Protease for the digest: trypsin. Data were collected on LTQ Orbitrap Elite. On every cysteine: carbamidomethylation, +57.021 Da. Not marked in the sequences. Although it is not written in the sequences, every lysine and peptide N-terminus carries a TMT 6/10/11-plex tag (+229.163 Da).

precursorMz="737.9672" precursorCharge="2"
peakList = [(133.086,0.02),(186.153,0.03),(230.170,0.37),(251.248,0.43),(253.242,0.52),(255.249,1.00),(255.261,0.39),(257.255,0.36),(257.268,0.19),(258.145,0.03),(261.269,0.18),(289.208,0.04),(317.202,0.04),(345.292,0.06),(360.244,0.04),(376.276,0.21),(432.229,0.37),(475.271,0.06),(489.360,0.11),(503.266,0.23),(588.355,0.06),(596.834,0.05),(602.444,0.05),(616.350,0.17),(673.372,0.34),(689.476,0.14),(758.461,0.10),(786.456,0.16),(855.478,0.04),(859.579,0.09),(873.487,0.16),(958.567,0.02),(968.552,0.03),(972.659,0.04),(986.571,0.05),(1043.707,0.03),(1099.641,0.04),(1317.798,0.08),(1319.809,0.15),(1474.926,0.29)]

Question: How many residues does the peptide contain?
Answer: Its length is 10 residues.

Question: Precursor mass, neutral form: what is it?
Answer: (m/z − 1.00728) × 2 = 1473.920 Da.

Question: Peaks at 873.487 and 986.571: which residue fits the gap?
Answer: Difference 113.084, in line with leucine or isoleucine (L/I) (residue mass 113.084).

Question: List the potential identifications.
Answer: SDALGISLIK
Confidence: 0.99
Other possibilities: none

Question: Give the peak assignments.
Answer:
432.229 → b2
230.170 → tag ion
673.372 → b5
1474.926 → parent
503.266 → b3
376.276 → y1
616.350 → b4
873.487 → b7
786.456 → b6
689.476 → y4
489.360 → y2
758.461 → a6
859.579 → y6
475.271 → a3
588.355 → a4
602.444 → y3
986.571 → b8
317.202 → b1
855.478 → b7-H2O
289.208 → a1
972.659 → y7
1043.707 → y8
258.145 → internal GIS

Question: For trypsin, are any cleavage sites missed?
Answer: None present.

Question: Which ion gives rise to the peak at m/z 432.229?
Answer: Ion b2 is the peak at m/z 432.229: the first 2 residues (SD), charge 1+.

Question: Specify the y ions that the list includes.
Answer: y1, y2, y3, y4, y6, y7 and y8.

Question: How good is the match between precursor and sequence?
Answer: The calculated m/z comes out at 737.9659, for an error of +1.8 ppm.